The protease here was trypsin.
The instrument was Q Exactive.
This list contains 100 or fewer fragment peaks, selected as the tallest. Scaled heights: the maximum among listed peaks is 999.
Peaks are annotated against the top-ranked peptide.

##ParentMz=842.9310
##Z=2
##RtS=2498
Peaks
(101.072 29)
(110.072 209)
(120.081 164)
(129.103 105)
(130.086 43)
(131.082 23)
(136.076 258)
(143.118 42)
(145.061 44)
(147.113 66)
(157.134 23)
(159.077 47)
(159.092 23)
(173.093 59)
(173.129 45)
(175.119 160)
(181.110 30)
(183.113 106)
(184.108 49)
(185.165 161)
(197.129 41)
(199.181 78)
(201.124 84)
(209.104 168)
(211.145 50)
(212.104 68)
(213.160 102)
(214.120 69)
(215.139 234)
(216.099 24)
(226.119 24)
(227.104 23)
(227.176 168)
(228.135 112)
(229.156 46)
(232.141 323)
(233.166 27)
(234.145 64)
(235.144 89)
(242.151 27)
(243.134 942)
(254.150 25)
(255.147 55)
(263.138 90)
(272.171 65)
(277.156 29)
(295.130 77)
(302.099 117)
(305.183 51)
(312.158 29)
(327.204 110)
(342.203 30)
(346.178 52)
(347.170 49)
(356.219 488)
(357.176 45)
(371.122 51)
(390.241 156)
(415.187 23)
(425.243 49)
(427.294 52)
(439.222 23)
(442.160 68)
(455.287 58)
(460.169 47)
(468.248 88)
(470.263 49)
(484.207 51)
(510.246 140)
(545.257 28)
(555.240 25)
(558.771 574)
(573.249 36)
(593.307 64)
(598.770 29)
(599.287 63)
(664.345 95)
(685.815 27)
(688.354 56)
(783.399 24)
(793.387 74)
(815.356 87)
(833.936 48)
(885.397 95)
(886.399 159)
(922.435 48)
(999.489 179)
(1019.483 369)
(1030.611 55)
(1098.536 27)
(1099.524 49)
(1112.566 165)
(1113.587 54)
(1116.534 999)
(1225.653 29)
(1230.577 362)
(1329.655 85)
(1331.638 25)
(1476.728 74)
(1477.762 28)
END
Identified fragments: y(1) at 175.119, y(2) at 232.141, y(3) at 347.170, y(5) at 593.307, y(6) at 664.345, y(7) at 793.387, y(8) at 922.435, y(9) at 1019.483, y(9)^2+ at 510.246, y(10) at 1116.534, y(10)^2+ at 558.771, y(11) at 1230.577, y(12) at 1329.655, b(2) at 243.134, b(3) at 356.219, b(4) at 455.287, a(2) at 215.139, a(4) at 427.294, precursor-H2O^2+ at 833.936, internal NP-CO at 184.108, internal LV-CO at 185.165, internal NP at 212.104, internal LV at 213.160, internal VN at 214.120, internal PE at 227.104, internal LVN at 327.204, internal ELV at 342.203, imm(F) at 120.081
Leading candidate: LELVNPPEEAFVDGR - near certain, 99%
Modified residues: none | Formula: C75H117N19O25 | Precursor error: +0.4 ppm | Intensity explained: 56% | Bonds covered: 12 of 14 | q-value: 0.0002 | Neutral mass: 1683.847 Da